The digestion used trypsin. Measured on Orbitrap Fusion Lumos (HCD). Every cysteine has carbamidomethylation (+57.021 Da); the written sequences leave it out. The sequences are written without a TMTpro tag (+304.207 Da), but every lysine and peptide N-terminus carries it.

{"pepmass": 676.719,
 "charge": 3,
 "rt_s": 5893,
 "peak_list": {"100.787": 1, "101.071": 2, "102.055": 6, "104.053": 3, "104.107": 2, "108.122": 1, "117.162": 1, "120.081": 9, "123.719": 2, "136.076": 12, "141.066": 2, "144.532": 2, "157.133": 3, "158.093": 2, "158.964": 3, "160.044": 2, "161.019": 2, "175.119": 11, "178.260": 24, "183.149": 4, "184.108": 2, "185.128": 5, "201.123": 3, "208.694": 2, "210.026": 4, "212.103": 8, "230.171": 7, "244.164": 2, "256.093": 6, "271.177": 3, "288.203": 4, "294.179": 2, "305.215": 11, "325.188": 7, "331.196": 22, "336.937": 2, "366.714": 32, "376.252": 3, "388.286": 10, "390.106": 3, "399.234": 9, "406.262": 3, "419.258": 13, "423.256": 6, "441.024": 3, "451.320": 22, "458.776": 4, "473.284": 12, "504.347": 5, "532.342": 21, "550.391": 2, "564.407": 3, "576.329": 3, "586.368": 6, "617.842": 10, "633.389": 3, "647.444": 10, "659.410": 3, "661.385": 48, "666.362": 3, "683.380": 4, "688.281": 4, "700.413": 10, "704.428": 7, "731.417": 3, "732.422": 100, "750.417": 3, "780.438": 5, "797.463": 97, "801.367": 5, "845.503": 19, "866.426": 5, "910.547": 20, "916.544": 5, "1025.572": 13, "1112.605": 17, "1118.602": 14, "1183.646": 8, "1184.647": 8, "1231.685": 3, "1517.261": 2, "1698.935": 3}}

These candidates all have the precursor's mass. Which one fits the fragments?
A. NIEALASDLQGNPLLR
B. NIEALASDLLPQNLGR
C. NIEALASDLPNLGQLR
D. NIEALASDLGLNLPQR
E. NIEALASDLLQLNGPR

Answer C: NIEALASDLPNLGQLR.

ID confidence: almost certain
Labelled peaks:
175.119: y1
288.203: y2
473.284: y4
586.368: y5
700.413: y6
797.463: y7
399.234: y7++
910.547: y8
1025.572: y9
1112.605: y10
1183.646: y11
419.258: b1
532.342: b2
661.385: b3
732.422: b4
845.503: b5
916.544: b6
1118.602: b8
1231.685: b9
158.093: y1-NH3
271.177: y2-NH3
683.380: y6-NH3
780.438: y7-NH3
504.347: a2
633.389: a3
704.428: a4
157.133: internal AL-CO
184.108: internal PN-CO
185.128: internal AL
212.103: internal PN
325.188: internal LPN
101.071: immonium Q
102.055: immonium E
305.215: intact tag
1184.647: y11 isotope